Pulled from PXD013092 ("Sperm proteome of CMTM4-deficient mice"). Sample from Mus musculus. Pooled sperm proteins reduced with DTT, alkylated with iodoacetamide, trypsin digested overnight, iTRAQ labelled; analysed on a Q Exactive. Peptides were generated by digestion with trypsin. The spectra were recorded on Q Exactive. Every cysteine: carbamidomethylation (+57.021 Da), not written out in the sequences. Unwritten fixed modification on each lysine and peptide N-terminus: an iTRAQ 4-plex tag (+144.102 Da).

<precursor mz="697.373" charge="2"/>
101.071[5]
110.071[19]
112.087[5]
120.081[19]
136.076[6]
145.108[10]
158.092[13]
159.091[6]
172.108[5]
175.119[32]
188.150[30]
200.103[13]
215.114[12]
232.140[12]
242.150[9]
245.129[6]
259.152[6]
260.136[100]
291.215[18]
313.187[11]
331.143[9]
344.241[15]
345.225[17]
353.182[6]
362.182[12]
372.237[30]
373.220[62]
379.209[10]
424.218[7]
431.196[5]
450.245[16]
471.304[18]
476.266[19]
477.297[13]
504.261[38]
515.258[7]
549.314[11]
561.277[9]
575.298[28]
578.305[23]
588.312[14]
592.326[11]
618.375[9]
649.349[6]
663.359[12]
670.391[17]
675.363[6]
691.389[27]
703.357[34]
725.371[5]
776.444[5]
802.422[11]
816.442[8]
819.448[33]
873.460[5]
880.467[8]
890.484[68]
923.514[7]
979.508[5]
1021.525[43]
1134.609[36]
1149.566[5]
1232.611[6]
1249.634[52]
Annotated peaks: 101.071 (immonium Q), 112.087 (immonium R-NH3), 120.081 (immonium F), 145.108 (cleaved tag), 158.092 (y1-NH3), 172.108 (int. AQ-CO), 175.119 (y1), 200.103 (int. AQ), 215.114 (y2-NH3), 232.140 (y2), 242.150 (int. QI), 260.136 (b1), 313.187 (int. AQI), 331.143 (int. MAQ), 345.225 (a2), 362.182 (y3-NH3), 373.220 (b2), 379.209 (y3), 450.245 (y4), 476.266 (a3), 504.261 (b3), 561.277 (y5-NH3), 575.298 (b4), 578.305 (y5), 675.363 (a5), 691.389 (y6), 703.357 (b5), 802.422 (y7-NH3), 816.442 (b6), 819.448 (y7), 873.460 (y8-NH3), 890.484 (y8), 1021.525 (y9), 1134.609 (y10)
Assignment: DLMAQIQAFGR
Certainty: very strong
Modifications: only the fixed ones | Chemical formula: C58[13C]3H100N17[15N]O17S | Calculated monoisotopic mass: 1392.7306 Da | Explained intensity: 68% | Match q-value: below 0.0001 | Protein match: Golgb1 protein (Golgb1, B2RWW2) | Stretches of unproven order: none